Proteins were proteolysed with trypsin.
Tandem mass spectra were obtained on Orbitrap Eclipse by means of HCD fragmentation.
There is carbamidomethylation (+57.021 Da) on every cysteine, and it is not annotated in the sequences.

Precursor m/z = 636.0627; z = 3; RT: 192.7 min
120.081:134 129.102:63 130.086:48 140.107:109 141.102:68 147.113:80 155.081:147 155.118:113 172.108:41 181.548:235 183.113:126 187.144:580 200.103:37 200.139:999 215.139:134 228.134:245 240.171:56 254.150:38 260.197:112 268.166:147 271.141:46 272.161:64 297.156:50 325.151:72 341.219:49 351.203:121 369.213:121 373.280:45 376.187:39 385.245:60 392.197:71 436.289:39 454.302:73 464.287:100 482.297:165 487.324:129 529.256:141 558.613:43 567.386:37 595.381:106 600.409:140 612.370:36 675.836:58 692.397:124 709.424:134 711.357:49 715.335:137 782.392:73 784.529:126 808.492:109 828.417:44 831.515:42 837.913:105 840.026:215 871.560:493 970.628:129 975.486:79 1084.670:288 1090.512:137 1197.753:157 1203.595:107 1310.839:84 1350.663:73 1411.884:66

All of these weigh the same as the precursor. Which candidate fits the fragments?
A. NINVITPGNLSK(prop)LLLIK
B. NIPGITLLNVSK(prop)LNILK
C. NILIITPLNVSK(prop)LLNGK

B (NIPGITLLNVSK(prop)LNILK). Compare the matched b and y ions: 6 for A, 17 for B and 6 for C.

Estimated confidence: high, 90%
Annotated peaks: {"y1-H2O": 129.102, "y1-NH3": 130.086, "y1": 147.113, "internal-PG": 155.081, "y3²⁺": 187.144, "a2": 200.139, "internal-IT": 215.139, "b2": 228.134, "internal-SK(prop)-H2O": 254.150, "y2": 260.197, "internal-IPG": 268.166, "internal-SK(prop)": 272.161, "internal-LLN": 341.219, "internal-PGIT": 369.213, "y3": 373.280, "internal-SK(prop)L": 385.245, "y7²⁺": 436.289, "internal-LNIL": 454.302, "internal-PGITL": 482.297, "y4": 487.324, "internal-PGITLL": 595.381, "y5": 600.409, "b7-NH3": 692.397, "b7": 709.424, "y6": 784.529, "y15-NH3²⁺": 831.515, "y15²⁺": 840.026, "y7": 871.560, "y8": 970.628, "y9": 1084.670, "y10": 1197.753, "y11": 1310.839, "y12": 1411.884}